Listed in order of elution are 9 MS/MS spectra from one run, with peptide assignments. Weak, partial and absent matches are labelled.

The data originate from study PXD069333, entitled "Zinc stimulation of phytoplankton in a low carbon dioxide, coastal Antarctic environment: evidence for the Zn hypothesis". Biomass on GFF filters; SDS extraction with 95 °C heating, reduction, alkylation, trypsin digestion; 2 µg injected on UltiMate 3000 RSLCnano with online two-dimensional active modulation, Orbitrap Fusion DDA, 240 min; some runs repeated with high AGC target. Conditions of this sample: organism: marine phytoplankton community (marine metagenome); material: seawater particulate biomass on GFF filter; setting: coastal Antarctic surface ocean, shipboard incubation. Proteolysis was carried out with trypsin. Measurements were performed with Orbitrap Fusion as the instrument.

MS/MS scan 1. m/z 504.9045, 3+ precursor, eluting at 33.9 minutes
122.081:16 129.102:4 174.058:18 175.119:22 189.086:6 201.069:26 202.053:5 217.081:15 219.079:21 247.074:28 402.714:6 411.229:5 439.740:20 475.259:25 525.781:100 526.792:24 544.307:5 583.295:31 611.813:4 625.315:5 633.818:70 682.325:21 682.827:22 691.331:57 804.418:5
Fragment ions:
| m/z | ion |
|---|---|
| 175.119 | y1 |
| 439.740 | y7++ |
| 475.259 | y8++ |
| 583.295 | y10++ |
| 633.818 | y11++ |
| 247.074 | b2 |
| 219.079 | a2 |
Proposed peptide: DMTTDAVKTVEM[Oxidation]R
Conf.: 85%
Alternatives: something else (prob. 15%)
Elemental formula: C60H105N17O24S2 | Observed mass: 1511.692 Da | Order not fixed by the main ion series: D1-M2, T4-D5, V7-M12

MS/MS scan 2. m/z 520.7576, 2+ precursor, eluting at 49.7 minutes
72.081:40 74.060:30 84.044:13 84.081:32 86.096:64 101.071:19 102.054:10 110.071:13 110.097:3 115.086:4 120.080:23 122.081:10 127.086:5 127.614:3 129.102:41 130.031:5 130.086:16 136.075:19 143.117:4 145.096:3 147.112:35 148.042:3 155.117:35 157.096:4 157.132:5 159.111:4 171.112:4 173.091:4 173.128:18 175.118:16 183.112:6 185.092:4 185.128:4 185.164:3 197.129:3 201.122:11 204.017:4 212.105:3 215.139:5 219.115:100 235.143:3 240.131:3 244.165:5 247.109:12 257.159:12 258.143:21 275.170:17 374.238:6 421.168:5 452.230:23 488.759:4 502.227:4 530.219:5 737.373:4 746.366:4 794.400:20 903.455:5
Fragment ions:
| m/z | ion |
|---|---|
| 147.112 | y1 |
| 275.170 | y2 |
| 374.238 | y3 |
| 737.373 | y6 |
| 794.400 | y7 |
| 247.109 | b2 |
| 129.102 | y1-H2O |
| 130.086 | y1-NH3 |
| 257.159 | y2-H2O |
| 258.143 | y2-NH3 |
| 183.112 | b2-CH4SO |
| 240.131 | b3-CH4SO |
| 219.115 | a2 |
| 488.759 | precursor-CH4SO++ |
| 421.168 | internal GSEF |
| 72.081 | immonium V |
| 84.044 | immonium E-H2O |
| 84.081 | immonium K-NH3 |
| 101.071 | immonium Q |
| 102.054 | immonium E |
| 120.080 | immonium F |
Proposed peptide: M[Oxidation]VGSEFVQK
Conf.: 80%
Alternatives: something else (prob. 20%)
Observed mass: 1039.501 Da

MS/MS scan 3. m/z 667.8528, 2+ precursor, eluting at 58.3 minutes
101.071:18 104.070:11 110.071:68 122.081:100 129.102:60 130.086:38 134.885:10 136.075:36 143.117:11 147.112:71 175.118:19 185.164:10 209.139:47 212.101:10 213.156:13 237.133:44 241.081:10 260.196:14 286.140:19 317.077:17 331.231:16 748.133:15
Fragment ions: no ion series assigned
Proposed peptide: no peptide assigned
Observed mass: 1333.691 Da

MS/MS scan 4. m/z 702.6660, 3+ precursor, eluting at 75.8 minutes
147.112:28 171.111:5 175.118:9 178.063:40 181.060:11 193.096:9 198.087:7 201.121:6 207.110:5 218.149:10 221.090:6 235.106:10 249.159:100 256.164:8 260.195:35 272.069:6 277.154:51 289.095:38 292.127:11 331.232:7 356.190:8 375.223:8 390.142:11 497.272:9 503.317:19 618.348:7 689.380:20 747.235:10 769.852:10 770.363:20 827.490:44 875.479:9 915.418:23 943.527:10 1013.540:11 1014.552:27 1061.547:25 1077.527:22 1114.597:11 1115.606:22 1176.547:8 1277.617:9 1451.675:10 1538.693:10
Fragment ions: no ion series assigned
Proposed peptide: unidentified
Observed mass: 2104.976 Da

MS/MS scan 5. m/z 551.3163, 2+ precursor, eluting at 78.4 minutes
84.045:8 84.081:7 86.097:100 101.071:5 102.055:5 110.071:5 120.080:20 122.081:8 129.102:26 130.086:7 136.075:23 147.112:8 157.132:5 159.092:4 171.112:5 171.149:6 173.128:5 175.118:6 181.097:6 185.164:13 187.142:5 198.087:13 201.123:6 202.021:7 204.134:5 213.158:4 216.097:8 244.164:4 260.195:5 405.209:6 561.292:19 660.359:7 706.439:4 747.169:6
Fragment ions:
| m/z | ion |
|---|---|
| 147.112 | y1 |
| 204.134 | y2 |
| 405.209 | y5 |
| 561.292 | y7 |
| 660.359 | y8 |
| 216.097 | b3 |
| 129.102 | y1-H2O |
| 130.086 | y1-NH3 |
| 198.087 | b3-H2O |
| 185.164 | internal LV-CO |
| 213.158 | internal LV |
| 84.081 | immonium K-NH3 |
| 86.097 | immonium L/I |
Proposed peptide: GSALLVGVGGSGK
Conf.: 95%
Elemental formula: C47H84N14O16 | Observed mass: 1100.618 Da | Order not fixed by the main ion series: G1-A3, G7-V8, G9-S11

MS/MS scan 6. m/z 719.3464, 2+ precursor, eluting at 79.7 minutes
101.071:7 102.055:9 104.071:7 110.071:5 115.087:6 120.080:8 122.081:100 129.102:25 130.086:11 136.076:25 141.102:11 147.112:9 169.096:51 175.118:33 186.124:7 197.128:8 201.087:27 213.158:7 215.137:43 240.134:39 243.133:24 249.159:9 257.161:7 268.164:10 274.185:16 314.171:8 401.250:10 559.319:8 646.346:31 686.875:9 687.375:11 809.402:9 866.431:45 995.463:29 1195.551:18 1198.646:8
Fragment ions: no ion series assigned
Proposed peptide: unidentified
Observed mass: 1436.678 Da

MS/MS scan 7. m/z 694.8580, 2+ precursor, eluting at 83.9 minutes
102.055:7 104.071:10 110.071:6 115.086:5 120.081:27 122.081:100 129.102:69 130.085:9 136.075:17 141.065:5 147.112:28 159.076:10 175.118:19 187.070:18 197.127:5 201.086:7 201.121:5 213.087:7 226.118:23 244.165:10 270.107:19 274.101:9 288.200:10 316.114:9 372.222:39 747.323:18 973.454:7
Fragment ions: no ion series assigned
Proposed peptide: none found
Observed mass: 1387.701 Da

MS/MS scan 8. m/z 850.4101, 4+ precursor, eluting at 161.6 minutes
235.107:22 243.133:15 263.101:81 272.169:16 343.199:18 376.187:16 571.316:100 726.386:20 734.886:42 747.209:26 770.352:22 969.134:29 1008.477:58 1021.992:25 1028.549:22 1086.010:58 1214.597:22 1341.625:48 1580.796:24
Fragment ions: no ion series assigned
Proposed peptide: not identified
Observed mass: 3397.611 Da

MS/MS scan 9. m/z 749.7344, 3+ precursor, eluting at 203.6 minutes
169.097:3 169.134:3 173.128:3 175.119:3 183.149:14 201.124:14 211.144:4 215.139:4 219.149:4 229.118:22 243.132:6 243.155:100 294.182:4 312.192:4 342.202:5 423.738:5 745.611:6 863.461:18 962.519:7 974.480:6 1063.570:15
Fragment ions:
| m/z | ion |
|---|---|
| 863.461 | y8 |
| 962.519 | y9 |
| 1063.570 | y10 |
| 229.118 | b2 |
| 342.202 | b3 |
| 974.480 | b8 |
| 201.124 | a2 |
| 294.182 | internal PIT-H2O |
| 312.192 | internal PIT |
Proposed peptide: VELFEDQLPITVGNFVDLAK
Conf.: 90%
Elemental formula: C104H163N23O32 | Observed mass: 2246.181 Da | Order not fixed by the main ion series: V1-E2, F4-L8, P9-I10, G13-K20